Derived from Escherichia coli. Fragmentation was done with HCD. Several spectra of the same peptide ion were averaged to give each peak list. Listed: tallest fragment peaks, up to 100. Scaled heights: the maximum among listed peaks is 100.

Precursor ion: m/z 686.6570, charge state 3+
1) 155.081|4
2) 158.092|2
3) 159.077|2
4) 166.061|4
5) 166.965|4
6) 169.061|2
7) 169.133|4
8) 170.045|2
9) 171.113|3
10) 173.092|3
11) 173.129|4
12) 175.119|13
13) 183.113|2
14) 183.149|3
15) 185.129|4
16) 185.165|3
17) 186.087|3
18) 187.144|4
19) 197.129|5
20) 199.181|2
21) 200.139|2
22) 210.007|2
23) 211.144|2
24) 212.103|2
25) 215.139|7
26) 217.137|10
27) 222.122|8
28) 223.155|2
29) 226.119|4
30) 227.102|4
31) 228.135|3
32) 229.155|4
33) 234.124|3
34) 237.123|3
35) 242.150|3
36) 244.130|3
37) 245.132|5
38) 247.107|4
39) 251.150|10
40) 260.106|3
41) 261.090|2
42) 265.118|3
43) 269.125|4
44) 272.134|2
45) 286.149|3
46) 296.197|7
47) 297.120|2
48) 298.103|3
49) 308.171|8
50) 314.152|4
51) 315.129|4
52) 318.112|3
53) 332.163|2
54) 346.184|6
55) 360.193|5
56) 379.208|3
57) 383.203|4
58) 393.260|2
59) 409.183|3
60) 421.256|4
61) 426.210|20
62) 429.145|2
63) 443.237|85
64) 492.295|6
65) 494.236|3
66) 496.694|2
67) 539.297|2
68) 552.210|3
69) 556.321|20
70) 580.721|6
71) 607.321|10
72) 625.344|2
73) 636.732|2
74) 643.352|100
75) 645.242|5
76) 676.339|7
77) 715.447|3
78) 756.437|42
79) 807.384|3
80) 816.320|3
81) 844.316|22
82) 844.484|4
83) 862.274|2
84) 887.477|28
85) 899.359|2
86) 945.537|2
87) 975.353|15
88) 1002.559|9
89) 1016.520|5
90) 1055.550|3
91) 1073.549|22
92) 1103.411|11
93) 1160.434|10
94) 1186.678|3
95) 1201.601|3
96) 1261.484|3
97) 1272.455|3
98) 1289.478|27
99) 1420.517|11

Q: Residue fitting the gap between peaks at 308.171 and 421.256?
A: The observed gap, 113.085, agrees with the residue mass of leucine or isoleucine (L/I), 113.084.

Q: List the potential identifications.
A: IHGLADCM(ox)QGEMISLPGNR
How sure: 99%

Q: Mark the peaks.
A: {"y1": 175.119, "y3": 346.184, "y4": 443.237, "y4^2": 222.122, "y5": 556.321, "y6": 643.352, "y7": 756.437, "y8": 887.477, "y9": 1016.520, "y10": 1073.549, "y11": 1201.601, "b2": 251.150, "b3": 308.171, "b4": 421.256, "b5": 492.295, "b6": 607.321, "y1-NH3": 158.092, "y2-NH3": 272.134, "y4-NH3": 426.210, "y5-NH3": 539.297, "y6-H2O": 625.344, "a2": 223.155, "a4": 393.260, "internal PG": 155.081, "internal GL": 171.113, "internal LP-CO": 183.149, "internal LA": 185.129, "internal QG": 186.087, "internal LP": 211.144, "internal MI-CO": 217.137, "internal GLA": 242.150, "internal MI": 245.132, "internal EM": 261.090, "internal PGN": 269.125, "internal QGE-H2O": 297.120, "internal MIS-H2O": 314.152, "internal QGE": 315.129, "internal GEM": 318.112, "internal MIS": 332.163, "internal HGLA": 379.208}

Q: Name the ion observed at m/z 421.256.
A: m/z 421.256 represents b4, namely the first 4 residues (IHGL), charge 1+.